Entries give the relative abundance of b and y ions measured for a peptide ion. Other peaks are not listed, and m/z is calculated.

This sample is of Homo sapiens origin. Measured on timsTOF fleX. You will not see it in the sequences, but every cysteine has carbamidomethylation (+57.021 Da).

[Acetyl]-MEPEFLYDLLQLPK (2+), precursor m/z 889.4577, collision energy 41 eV
-----
244.166 = 946 y(2)
357.250 = 704 y(3)
485.308 = 841 y(4)
529.196 = 757 b(4)
598.392 = 747 y(5)
676.265 = 442 b(5)
711.476 = 704 y(6)
789.349 = 579 b(6)
826.503 = 799 y(7)
952.412 = 358 b(7)
989.567 = 768 y(8)
1067.439 = 999 b(8)
1102.651 = 379 y(9)
1180.523 = 547 b(9)
1249.719 = 221 y(10)
1378.762 = 137 y(11)
1475.814 = 389 y(12)
1534.750 = 494 b(12)
-----

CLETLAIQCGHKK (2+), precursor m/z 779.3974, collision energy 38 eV
-----
274.122 = 813 b(2)
403.165 = 871 b(3)
412.267 = 662 y(3)
617.296 = 837 b(5)
757.377 = 325 y(6)
870.461 = 837 y(7)
929.476 = 360 b(8)
941.499 = 999 y(8)
1054.583 = 523 y(9)
1146.528 = 767 b(10)
1155.630 = 325 y(10)
1284.673 = 755 y(11)
-----

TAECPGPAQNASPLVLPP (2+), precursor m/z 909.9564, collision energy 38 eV
-----
213.123 = 999 y(2)
326.207 = 575 y(3)
462.165 = 377 b(4)
559.218 = 366 b(5)
616.240 = 204 b(6)
635.413 = 256 y(6)
722.445 = 486 y(7)
784.329 = 371 b(8)
793.482 = 251 y(8)
907.525 = 319 y(9)
912.388 = 486 b(9)
1097.468 = 366 b(11)
1184.500 = 366 b(12)
1357.747 = 173 y(14)
1394.637 = 183 b(14)
1493.705 = 246 b(15)
1606.789 = 471 b(16)
-----

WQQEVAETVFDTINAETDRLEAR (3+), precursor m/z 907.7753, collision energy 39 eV
-----
315.145 = 158 b(2)
322.696 = 819 y(5)++
443.204 = 999 b(3)
488.283 = 293 y(4)
572.246 = 734 b(4)
644.336 = 508 y(11)++
644.384 = 514 y(5)
671.315 = 717 b(5)
694.860 = 305 y(12)++
742.352 = 254 b(6)
752.374 = 406 y(13)++
825.908 = 130 y(14)++
860.458 = 243 y(7)
871.394 = 553 b(7)
875.442 = 514 y(15)++
925.966 = 491 y(16)++
972.442 = 372 b(8)
990.487 = 423 y(17)++
1026.006 = 790 y(18)++
1071.510 = 271 b(9)
1075.540 = 457 y(19)++
1140.061 = 356 y(20)++
1204.090 = 677 y(21)++
1268.120 = 508 y(22)++
-----

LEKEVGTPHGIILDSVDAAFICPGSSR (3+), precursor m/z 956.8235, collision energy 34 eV
-----
332.148 = 607 y(6)++
388.690 = 734 y(7)++
406.204 = 348 y(4)
462.224 = 835 y(8)++
497.742 = 727 y(9)++
503.257 = 999 y(5)
590.774 = 569 y(11)++
640.309 = 696 y(12)++
663.288 = 929 y(6)
776.372 = 563 y(7)
854.462 = 367 b(8)
923.440 = 373 y(8)
973.515 = 430 b(19)++
991.521 = 196 b(9)
994.477 = 164 y(9)
1048.542 = 171 b(10)
1065.515 = 519 y(10)
1180.542 = 215 y(11)
1249.621 = 600 y(24)++
-----

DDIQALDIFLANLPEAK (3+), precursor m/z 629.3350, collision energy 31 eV
-----
428.250 = 749 y(8)++
444.245 = 200 y(4)
472.204 = 616 b(4)
543.241 = 999 b(5)
557.329 = 524 y(5)
656.325 = 375 b(6)
671.372 = 175 y(6)
672.382 = 599 y(12)++
742.409 = 741 y(7)
771.352 = 291 b(7)
828.472 = 466 y(15)++
855.493 = 575 y(8)
884.436 = 641 b(8)
1002.562 = 191 y(9)
1031.504 = 508 b(9)
1115.646 = 400 y(10)
1230.673 = 333 y(11)
1329.668 = 117 b(12)
-----

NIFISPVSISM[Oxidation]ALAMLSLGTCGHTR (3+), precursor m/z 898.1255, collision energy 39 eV
-----
228.134 = 525 b(2)
375.203 = 846 b(3)
413.226 = 568 y(3)
470.247 = 278 y(4)
488.287 = 396 b(4)
551.277 = 357 y(10)++
575.319 = 878 b(5)
630.278 = 443 y(5)
652.316 = 607 y(12)++
672.372 = 431 b(6)
708.858 = 251 y(13)++
731.325 = 145 y(6)
771.440 = 219 b(7)
788.347 = 321 y(7)
858.472 = 223 b(8)
861.410 = 270 y(16)++
901.431 = 227 y(8)
961.468 = 306 y(18)++
971.556 = 98 b(9)
988.463 = 353 y(9)
1011.002 = 403 y(19)++
1058.588 = 200 b(10)
1059.529 = 752 y(20)++
1101.547 = 255 y(10)
1103.045 = 913 y(21)++
1159.587 = 999 y(22)++
1233.121 = 729 y(23)++
1303.625 = 215 y(12)
-----

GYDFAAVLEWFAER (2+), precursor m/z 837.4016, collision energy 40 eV
-----
221.092 = 737 b(2)
336.119 = 599 b(3)
375.199 = 518 y(3)
483.187 = 443 b(4)
522.267 = 468 y(4)
554.225 = 437 b(5)
625.262 = 400 b(6)
708.346 = 799 y(5)
724.330 = 849 b(7)
837.389 = 699 y(6)
837.414 = 643 b(8)
950.473 = 712 y(7)
966.457 = 262 b(9)
1049.542 = 999 y(8)
1120.579 = 531 y(9)
1191.616 = 462 y(10)
1338.684 = 187 y(11)
1370.642 = 250 b(12)
1453.711 = 400 y(12)
-----

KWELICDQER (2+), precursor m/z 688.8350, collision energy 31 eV
-----
432.220 = 663 y(3)
547.247 = 346 y(4)
670.392 = 317 b(5)
820.362 = 465 y(6)
830.423 = 228 b(6)
933.446 = 544 y(7)
945.450 = 653 b(7)
1062.488 = 999 y(8)
-----

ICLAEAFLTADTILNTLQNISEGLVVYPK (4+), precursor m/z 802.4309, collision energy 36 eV
-----
274.122 = 988 b(2)
407.229 = 755 y(3)
458.243 = 510 b(4)
506.297 = 914 y(4)
605.366 = 585 y(5)
658.323 = 117 b(6)
718.450 = 617 y(6)
730.411 = 638 y(13)++
775.471 = 701 y(7)
805.391 = 308 b(7)
904.514 = 447 y(8)
918.475 = 563 b(8)
991.546 = 999 y(9)
1001.565 = 340 y(18)++
1090.560 = 128 b(10)
1346.731 = 425 y(12)
-----